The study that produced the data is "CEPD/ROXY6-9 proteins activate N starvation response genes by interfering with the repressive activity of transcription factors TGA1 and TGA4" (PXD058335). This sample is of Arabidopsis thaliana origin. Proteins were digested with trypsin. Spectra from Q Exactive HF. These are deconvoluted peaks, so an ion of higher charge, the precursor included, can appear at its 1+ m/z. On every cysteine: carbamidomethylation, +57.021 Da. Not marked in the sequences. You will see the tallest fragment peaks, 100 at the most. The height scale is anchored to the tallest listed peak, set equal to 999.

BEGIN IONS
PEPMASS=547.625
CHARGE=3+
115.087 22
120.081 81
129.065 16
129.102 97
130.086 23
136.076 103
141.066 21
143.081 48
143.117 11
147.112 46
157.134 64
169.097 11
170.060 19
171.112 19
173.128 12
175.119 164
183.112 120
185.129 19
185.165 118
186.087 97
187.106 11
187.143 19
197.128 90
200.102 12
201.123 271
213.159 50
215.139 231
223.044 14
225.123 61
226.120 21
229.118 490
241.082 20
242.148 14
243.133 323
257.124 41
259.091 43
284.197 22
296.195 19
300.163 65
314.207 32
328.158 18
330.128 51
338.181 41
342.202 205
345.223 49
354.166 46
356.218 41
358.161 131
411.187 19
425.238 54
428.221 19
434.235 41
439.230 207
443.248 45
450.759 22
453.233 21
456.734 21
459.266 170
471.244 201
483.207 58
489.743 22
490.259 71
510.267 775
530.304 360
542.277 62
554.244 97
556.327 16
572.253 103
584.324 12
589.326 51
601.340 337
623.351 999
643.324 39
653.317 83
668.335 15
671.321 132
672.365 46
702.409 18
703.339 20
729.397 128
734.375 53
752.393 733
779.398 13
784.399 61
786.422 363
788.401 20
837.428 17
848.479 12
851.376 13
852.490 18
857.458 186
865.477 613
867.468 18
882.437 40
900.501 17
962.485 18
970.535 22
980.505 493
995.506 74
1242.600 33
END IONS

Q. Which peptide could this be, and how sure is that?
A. ELEEAVLAGGAAANAVR
ID confidence: high
Close rivals: none

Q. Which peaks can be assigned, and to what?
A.
* 175.12 = y1
* 186.09 = AGG internal
* 200.10 = GAA internal
* 215.14 = a2
* 225.12 = b2-H2O
* 242.15 = LAG internal
* 243.13 = b2
* 257.12 = AAN internal
* 284.20 = AVL internal
* 328.16 = AAAN internal
* 330.13 = EEA internal
* 345.22 = y3
* 354.17 = b3-H2O
* 459.27 = y4
* 483.21 = b4-H2O
* 530.30 = y5
* 554.24 = b5-H2O
* 572.25 = b5
* 601.34 = y6
* 643.32 = a6
* 653.32 = b6-H2O
* 671.32 = b6
* 729.40 = y8
* 784.40 = b7
* 786.42 = y9
* 837.43 = b8-H2O
* 857.46 = y10
* 970.54 = y11

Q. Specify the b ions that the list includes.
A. b2, b5, b6 and b7.

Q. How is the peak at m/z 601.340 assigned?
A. m/z 601.340 represents y6, namely the last 6 residues (AANAVR), charge 1+.

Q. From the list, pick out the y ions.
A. y1, y3, y4, y5, y6, y8, y9, y10 and y11.